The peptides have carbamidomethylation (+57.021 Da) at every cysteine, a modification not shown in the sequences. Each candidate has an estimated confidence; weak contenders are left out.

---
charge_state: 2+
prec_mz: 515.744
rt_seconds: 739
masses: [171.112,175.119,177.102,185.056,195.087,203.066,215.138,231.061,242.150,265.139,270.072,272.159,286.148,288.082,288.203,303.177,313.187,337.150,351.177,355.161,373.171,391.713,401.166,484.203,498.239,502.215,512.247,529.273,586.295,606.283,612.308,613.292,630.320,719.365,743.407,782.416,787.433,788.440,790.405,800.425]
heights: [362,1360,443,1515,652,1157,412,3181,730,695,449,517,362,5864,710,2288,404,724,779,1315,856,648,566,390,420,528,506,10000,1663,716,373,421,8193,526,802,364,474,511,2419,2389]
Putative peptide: DDGLTPEQR
Chance of being right: 0.99
Mods: none; Elemental formula: C41H67N13O18; Calculated monoisotopic mass: 1029.4727 Da; Matched intensity: 79%; Backbone bonds with an ion: 6 of 8; Stretches of unproven order: P6-E7
Interpreted peaks: 171.11 [int(GL)], 175.12 [y1+], 203.07 [a2+], 215.14 [int(LT)], 231.06 [b2+], 265.14 [y4++], 270.07 [b3-H2O+], 272.16 [int(GLT)], 286.15 [y2-NH3+], 288.08 [b3+], 303.18 [y2+], 337.15 [int(PEQ-H2O)], 355.16 [int(PEQ)], 373.17 [a4+], 391.71 [y7-H2O++], 401.17 [b4+], 484.20 [b5-H2O+], 502.22 [b5+], 512.25 [y4-NH3+], 529.27 [y4+], 612.31 [y5-H2O+], 613.29 [y5-NH3+], 630.32 [y5+], 743.41 [y6+], 782.42 [y7-H2O+], 800.43 [y7+]

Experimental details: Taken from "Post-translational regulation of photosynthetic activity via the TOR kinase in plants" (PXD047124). Sample: Nicotiana benthamiana. The study asks how TOR kinase regulates the chloroplast ppGpp synthase RSH3. Proteomic runs in Nicotiana benthamiana leaves test proximity labelling of proteins by TurboID-LST8 against a TurboID-YFP control (with or without co-expressed RSH3-GFP, 30 min or 2 h biotin). They also map phosphosites on immunoprecipitated RSH3 N-terminal region-GFP after TOR inhibition with AZD-8055 or a mock control. Sample details: material: leaf; treatment: AZD-8055 (TOR inhibitor); dose: 10 µM. enzyme=trypsin. Instrument: Q Exactive (fragmentation by HCD).